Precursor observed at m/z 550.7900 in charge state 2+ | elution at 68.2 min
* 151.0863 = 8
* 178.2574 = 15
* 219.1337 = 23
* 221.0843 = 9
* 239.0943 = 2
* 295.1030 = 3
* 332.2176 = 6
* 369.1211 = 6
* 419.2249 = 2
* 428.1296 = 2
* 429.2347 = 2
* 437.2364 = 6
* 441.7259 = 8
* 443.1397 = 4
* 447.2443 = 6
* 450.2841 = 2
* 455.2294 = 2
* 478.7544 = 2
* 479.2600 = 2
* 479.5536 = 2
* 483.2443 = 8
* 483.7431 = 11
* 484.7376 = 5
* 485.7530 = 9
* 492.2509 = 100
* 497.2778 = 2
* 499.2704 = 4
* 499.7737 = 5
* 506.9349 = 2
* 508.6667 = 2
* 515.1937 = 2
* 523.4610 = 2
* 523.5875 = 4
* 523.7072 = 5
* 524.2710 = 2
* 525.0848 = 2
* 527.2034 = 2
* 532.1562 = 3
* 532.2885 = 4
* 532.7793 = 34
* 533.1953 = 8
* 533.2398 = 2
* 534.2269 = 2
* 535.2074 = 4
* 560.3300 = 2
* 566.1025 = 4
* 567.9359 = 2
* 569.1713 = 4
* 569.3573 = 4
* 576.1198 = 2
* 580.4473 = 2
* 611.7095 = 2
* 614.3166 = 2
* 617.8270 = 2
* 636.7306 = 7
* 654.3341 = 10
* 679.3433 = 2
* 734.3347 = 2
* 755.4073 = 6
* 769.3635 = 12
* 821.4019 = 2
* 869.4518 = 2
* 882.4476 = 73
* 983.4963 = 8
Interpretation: HQFQLDITV
Confidence: 0.99
Modifications: none; Molecular formula: C50H77N13O15; Calculated mass: 1099.5662 Da; Bond coverage: 5 of 8; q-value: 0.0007; Protein: NADH dehydrogenase [ubiquinone] 1 alpha subcomplex subunit 6 (NDUFA6, P56556); Protein positions: 48-56; Order not shown by the fragments: H1-Q4
Assignments: 219.1337 y2, 332.2176 y3, 429.2347 y4-H2O, 441.7259 b7++, 447.2443 y4, 483.2443 b8-H2O++, 483.7431 b8-NH3++, 492.2509 b8++, 560.3300 y5, 654.3341 b5, 769.3635 b6, 882.4476 b7, 983.4963 b8

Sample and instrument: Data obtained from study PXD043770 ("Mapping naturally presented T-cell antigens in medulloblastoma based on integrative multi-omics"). Organism of origin: Homo sapiens. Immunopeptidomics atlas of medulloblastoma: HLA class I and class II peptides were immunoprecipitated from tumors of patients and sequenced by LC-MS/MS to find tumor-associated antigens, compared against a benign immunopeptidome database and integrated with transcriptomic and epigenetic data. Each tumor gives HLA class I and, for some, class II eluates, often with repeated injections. Recorded for this sample: material: brain tumor tissue; clinical group: medulloblastoma; extract: HLA class I immunoprecipitation (W6/32). No protease was added before measurement. Instrument = Orbitrap Fusion Lumos; fragmentation = CID.